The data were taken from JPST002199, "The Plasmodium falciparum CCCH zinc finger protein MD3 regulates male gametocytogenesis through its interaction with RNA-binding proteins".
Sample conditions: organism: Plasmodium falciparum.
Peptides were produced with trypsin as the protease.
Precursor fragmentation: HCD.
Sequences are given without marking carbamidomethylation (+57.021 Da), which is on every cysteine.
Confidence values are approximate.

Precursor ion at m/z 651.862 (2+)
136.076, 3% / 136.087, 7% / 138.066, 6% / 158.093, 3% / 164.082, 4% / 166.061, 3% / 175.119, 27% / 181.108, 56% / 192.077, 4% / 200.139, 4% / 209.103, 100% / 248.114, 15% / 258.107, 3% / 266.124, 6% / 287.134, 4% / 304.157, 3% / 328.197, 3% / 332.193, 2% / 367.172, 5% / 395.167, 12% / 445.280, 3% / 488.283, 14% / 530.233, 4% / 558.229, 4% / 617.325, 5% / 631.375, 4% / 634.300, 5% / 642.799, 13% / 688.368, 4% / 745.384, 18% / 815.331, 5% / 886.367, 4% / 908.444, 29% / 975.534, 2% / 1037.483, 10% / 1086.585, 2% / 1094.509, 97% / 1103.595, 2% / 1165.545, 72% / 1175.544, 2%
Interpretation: AKQMNVSVINAK - probable
Monoisotopic mass: 1301.7126 Da
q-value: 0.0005
Precursor neutral mass: 1301.709 Da
Ions assigned: 488.28 is y9^2+ | 631.38 is y6 | 200.14 is b2 | 445.28 is y4 | 328.20 is b3 | 1086.59 is y10-17 | 332.19 is y3 | 975.53 is y9 | 1103.60 is y10